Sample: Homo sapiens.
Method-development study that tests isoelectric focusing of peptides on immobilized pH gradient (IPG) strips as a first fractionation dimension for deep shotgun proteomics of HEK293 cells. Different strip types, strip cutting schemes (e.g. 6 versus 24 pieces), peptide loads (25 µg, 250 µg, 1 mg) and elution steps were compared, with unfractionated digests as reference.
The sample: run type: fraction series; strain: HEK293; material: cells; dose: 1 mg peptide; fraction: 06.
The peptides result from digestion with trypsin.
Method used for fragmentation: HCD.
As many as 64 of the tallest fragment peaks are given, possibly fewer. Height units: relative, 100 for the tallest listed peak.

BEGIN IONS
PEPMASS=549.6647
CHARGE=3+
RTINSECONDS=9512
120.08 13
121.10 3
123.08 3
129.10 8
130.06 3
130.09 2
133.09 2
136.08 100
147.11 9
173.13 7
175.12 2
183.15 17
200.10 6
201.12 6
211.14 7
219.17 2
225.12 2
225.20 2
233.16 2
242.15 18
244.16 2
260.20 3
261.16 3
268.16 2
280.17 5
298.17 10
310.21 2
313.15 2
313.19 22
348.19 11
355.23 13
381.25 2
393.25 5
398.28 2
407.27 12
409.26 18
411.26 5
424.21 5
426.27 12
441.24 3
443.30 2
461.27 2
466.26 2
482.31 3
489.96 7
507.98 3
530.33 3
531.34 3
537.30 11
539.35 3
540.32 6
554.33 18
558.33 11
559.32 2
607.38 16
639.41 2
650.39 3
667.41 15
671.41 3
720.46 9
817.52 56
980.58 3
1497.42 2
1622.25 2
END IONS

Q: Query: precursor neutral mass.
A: Taking the proton mass 1.00728 off the m/z and then multiplying by 3 gives 1645.972 Da.

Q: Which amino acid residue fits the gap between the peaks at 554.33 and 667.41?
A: With a residue mass of 113.08, leucine or isoleucine (L/I) matches the gap of 113.08.

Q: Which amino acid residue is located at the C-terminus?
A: K = lysine.

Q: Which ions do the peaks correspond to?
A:
147.11: y1
260.20: y2
407.27: y3
607.38: y5
720.46: y6
817.52: y7
409.26: y7²⁺
980.58: y8
242.15: b2
355.23: b3
426.27: b4
554.33: b5
667.41: b6
129.10: y1-H2O
130.09: y1-NH3
225.12: b2-NH3
537.30: b5-NH3
650.39: b6-NH3
398.28: a4
639.41: a6
173.13: int IS-CO
183.15: int PI-CO
200.10: int AQ
201.12: int IS
211.14: int PI
233.16: int IF-CO
261.16: int IF
280.17: int PIS-H2O
298.17: int PIS
313.19: int QIA
348.19: int SIF
411.26: int PISI
441.24: int QIAQ
461.27: int ISIF
558.33: int PISIF
671.41: int PISIFI
120.08: imm(F)
136.08: imm(Y)

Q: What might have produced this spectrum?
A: {"LQIAQLYPISIFIK": "99%"}